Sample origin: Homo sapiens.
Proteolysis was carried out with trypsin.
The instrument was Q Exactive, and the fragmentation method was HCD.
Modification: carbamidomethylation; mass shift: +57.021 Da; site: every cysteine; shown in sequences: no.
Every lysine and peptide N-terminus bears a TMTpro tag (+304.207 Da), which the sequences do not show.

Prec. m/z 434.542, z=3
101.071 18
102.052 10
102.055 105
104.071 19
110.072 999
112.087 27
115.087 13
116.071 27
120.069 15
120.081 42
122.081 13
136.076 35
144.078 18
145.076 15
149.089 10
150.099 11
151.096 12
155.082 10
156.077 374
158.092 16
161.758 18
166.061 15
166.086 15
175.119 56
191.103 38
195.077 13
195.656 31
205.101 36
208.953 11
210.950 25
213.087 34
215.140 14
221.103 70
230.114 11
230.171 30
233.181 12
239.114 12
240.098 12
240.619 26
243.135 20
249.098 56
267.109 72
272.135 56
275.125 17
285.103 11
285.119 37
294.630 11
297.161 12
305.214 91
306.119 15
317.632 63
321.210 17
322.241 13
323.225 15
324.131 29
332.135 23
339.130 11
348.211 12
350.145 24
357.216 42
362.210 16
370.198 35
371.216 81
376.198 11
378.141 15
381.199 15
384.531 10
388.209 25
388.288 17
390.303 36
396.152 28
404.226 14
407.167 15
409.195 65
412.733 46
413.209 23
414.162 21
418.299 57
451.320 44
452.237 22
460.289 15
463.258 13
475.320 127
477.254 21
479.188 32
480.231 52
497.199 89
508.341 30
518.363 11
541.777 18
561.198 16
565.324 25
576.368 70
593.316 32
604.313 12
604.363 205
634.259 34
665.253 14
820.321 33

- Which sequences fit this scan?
  IGEHM(ox)EEH (confidence 99%)

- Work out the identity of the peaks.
  110.072 imm(H); 156.077 y1; 604.363 b3; 475.320 b2; 102.055 imm(E); 305.214 cleaved tag; 497.199 y4-CH4SO; 371.216 b4 2+; 267.109 y2-H2O; 576.368 a3; 418.299 b1; 285.119 y2; 390.303 a1; 634.259 y5-CH4SO; 820.321 y7-CH4SO; 324.131 internal GEH; 396.152 y3-H2O; 413.209 precursor-CH4SO 3+; 414.162 y3; 362.210 b4-H2O 2+; 561.198 y4; 306.119 internal GEH-H2O; 285.103 internal HM(ox)

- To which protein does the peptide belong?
  Thioredoxin reductase 1, cytoplasmic (TXNRD1, Q16881), residues 386 to 393.

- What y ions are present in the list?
  y1, y2, y3 and y4.

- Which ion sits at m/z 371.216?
  The peak at m/z 371.216 is b4 2+: the first 4 residues (IGEH), charge 2+.